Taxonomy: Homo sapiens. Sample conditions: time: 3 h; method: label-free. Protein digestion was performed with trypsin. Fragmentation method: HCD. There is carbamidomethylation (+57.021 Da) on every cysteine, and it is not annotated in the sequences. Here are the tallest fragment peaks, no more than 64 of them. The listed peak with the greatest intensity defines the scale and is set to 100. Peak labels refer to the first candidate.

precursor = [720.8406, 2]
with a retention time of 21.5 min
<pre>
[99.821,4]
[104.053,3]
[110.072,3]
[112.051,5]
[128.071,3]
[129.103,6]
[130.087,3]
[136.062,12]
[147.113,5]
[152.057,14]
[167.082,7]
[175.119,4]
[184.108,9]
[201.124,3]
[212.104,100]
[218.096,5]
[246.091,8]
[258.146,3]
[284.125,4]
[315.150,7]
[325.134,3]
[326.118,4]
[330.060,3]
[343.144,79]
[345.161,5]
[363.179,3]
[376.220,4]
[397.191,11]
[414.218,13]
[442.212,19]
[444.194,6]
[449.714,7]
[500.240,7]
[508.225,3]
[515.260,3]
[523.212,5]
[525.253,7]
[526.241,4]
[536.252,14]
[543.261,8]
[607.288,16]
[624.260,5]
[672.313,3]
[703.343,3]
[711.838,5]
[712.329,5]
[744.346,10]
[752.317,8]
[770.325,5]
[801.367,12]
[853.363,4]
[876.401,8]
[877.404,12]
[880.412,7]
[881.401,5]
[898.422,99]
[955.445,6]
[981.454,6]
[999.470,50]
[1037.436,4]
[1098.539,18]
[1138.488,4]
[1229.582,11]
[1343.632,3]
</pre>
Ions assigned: 147.11 y1, 376.22 y3, 536.25 y4, 607.29 y5, 744.35 y6, 801.37 y7, 898.42 y8, 449.71 y8(2+), 999.47 y9, 500.24 y9(2+), 1098.54 y10, 1229.58 y11, 1343.63 y12, 672.31 y12(2+), 212.10 b2, 343.14 b3, 442.21 b4, 543.26 b5, 129.10 y1-H2O, 130.09 y1-NH3, 258.15 y2-NH3, 880.41 y8-H2O, 881.40 y8-NH3, 981.45 y9-H2O, 325.13 b3-H2O, 326.12 b3-NH3, 525.25 b5-H2O, 184.11 a2, 315.15 a3, 414.22 a4, 711.84 parent-H2O(2+), 712.33 parent-NH3(2+), 201.12 VT internal, 218.10 NM-CO internal, 246.09 NM internal, 345.16 NMV internal, 363.18 PGHA internal, 523.21 PGHAC internal, 624.26 PGHACT internal, 104.05 imm(M), 110.07 imm(H)
Best candidate: PNMVTPGHACTQK (very high)
Modifications: only the fixed ones
Error: +1.2 ppm
Share of listed intensity explained: 81%
From protein: Fructose-bisphosphate aldolase A (ALDOA, P04075)